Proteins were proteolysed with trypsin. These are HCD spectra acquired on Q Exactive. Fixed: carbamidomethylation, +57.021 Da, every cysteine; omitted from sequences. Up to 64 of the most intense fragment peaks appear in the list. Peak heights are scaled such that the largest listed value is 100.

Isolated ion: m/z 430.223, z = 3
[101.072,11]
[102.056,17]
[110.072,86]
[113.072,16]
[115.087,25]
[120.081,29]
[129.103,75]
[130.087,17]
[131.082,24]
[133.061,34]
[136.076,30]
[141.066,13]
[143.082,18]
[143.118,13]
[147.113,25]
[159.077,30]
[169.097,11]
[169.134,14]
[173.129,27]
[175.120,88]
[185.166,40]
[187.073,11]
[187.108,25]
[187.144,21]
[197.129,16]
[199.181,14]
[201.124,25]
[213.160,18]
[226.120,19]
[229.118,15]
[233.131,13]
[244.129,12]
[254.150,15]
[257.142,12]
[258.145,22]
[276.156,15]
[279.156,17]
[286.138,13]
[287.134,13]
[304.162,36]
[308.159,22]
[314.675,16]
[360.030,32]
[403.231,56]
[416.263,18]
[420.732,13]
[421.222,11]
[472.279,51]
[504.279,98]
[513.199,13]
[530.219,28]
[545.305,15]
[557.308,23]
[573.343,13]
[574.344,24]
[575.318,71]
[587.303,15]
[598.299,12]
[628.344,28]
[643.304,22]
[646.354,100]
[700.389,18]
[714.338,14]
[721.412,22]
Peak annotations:
  175.12 y1 +R
  304.16 y2 +E
  403.23 y3 +V
  504.28 y4 +T
  575.32 y5 +A
  646.35 y6 +A
  530.22 b5
  643.30 b6 +I
  714.34 b7 +A
  287.13 y2-NH3
  244.13 y4-NH3++
  557.31 y5-H2O
  279.16 y5-H2O++
  628.34 y6-H2O
  314.68 y6-H2O++
  513.20 b5-NH3
  286.14 internal-DGI
  102.06 Imm-E
Rank 1: NDKDGIAATVER
Est. probability: 99%
Formula: C52H89N17O21; Theoretical neutral mass: 1287.6419 Da; Cleavages seen: 7 of 11; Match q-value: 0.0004; Observed mass: 1287.647 Da; Order not shown by the fragments: N1-G5